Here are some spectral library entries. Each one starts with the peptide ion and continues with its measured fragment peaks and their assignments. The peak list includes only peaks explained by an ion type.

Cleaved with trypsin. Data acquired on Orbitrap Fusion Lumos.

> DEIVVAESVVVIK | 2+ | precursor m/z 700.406
129.102 ... 3 <y1-H2O>
130.086 ... 3 <y1-NH3>
147.113 ... 8 <y1>
171.112 ... 2 <int. VA>
171.149 ... 5 <int. VV-CO>
185.165 ... 8 <int. IV-CO>
199.144 ... 4 <int. VV>
201.087 ... 2 <int. AE>
213.159 ... 6 <int. IV>
217.082 ... 25 <a2>
245.076 ... 100 <b2>
260.196 ... 7 <y2>
268.165 ... 2 <int. SVV-H2O>
270.182 ... 2 <int. VVA>
286.177 ... 3 <int. SVV>
288.118 ... 2 <int. AES>
298.212 ... 2 <int. VVV>
300.155 ... 2 <int. VAE>
312.227 ... 2 <int. IVV>
330.165 ... 8 <a3>
340.150 ... 2 <b3-H2O>
358.160 ... 68 <b3>
359.265 ... 13 <y3>
385.246 ... 5 <int. SVVV>
387.188 ... 5 <int. VAES>
399.222 ... 2 <int. VVAE>
457.229 ... 19 <b4>
458.334 ... 12 <y4>
556.292 ... 2 <b5>
557.406 ... 3 <y5>
644.432 ... 9 <y6>
773.474 ... 16 <y7>
844.513 ... 50 <y8>
943.580 ... 59 <y9>
1042.648 ... 35 <y10>
1155.729 ... 4 <y11>
Reliability: fairly high, 85%
Close rivals: DELVVAESVVVIK, very low, 15%

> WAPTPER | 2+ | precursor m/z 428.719
141.102 ... 1 <int. AP-CO>
159.091 ... 18 <Imm-W>
169.097 ... 4 <int. AP>
171.113 ... 13 <int. PT-CO>
175.119 ... 15 <y1>
199.107 ... 12 <int. PT>
209.091 ... 1 <int. PE-H2O>
227.103 ... 6 <int. PE>
230.128 ... 23 <a2>
258.122 ... 7 <b2>
384.186 ... 13 <y3-NH3>
401.214 ... 44 <y3>
502.261 ... 14 <y4>
581.301 ... 14 <y5-H2O>
599.314 ... 100 <y5>
670.350 ... 18 <y6>
Reliability: high, 99%

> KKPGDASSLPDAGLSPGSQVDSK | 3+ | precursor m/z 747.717
129.102 ... 11 <b2 2+>
157.097 ... 3 <int. SP-CO>
185.092 ... 2 <int. SP>
213.086 ... 13 <int. PD>
234.144 ... 13 <y2>
242.113 ... 2 <int. SPG>
257.197 ... 2 <b2>
270.108 ... 6 <int. PGD>
284.123 ... 6 <int. PDA>
341.146 ... 9 <int. PGDA>
349.169 ... 6 <y3>
370.173 ... 5 <int. PGSQ>
428.180 ... 2 <int. PGDAS>
448.240 ... 5 <y4>
454.228 ... 3 <int. PDAGL>
469.241 ... 5 <int. PGSQV>
541.264 ... 4 <int. PDAGLS>
548.783 ... 3 <b11 2+>
584.270 ... 15 <int. PGSQVD>
603.805 ... 3 <b13-H2O 2+>
663.330 ... 5 <y6>
669.356 ... 4 <b14 2+>
684.372 ... 2 <b7>
720.351 ... 15 <y7>
771.401 ... 2 <b8>
799.393 ... 6 <y8-H2O>
817.403 ... 100 <y8>
866.475 ... 3 <b9-H2O>
884.485 ... 23 <b9>
904.433 ... 45 <y9>
1017.503 ... 3 <y10>
1074.549 ... 12 <y11>
1096.552 ... 3 <b11>
1167.591 ... 2 <b12>
1224.624 ... 11 <b13>
1260.612 ... 3 <y13>
1357.656 ... 4 <y14>
1424.737 ... 5 <b15>
Reliability: high, 99%